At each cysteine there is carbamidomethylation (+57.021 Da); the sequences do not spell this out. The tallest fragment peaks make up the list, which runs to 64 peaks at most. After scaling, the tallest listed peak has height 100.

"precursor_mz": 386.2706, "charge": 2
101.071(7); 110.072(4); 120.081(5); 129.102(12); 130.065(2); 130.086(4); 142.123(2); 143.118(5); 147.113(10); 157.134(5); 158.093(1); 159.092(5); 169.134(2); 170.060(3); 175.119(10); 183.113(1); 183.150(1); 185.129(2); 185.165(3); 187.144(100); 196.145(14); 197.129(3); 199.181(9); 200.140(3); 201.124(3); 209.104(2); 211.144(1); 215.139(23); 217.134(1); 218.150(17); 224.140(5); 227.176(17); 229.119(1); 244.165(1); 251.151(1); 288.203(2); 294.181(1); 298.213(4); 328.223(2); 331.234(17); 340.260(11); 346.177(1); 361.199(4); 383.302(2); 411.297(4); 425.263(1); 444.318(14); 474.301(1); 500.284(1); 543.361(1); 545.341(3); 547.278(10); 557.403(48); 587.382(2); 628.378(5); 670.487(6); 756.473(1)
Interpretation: TLLLLAK
Est. probability: 0.50
Other contenders: TLLLIAK (prob. 0.50)
Leucine and isoleucine cannot be told apart here.
Fragment ions, assuming the first:
147.113 y1
218.150 y2
331.234 y3
444.318 y4
557.403 y5
670.487 y6
215.139 b2
328.223 b3
129.102 y1-H2O
130.086 y1-NH3
200.140 y2-H2O
201.124 y2-NH3
197.129 b2-H2O
187.144 a2
157.134 internal LA-CO
185.129 internal LA
199.181 internal LL-CO
227.176 internal LL
298.213 internal LLA
340.260 internal LLL
411.297 internal LLLA

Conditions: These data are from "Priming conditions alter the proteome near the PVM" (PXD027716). The analysed material came from Mus musculus. The sample: strain: T. gondii ME49 expressing GFP and luciferase; material: bone marrow-derived dendritic cells; treatment: Toxoplasma gondii infection; time: 2 h post-infection. Enzymatic digestion was performed using trypsin. Note that the data were acquired on Q Exactive HF with HCD fragmentation.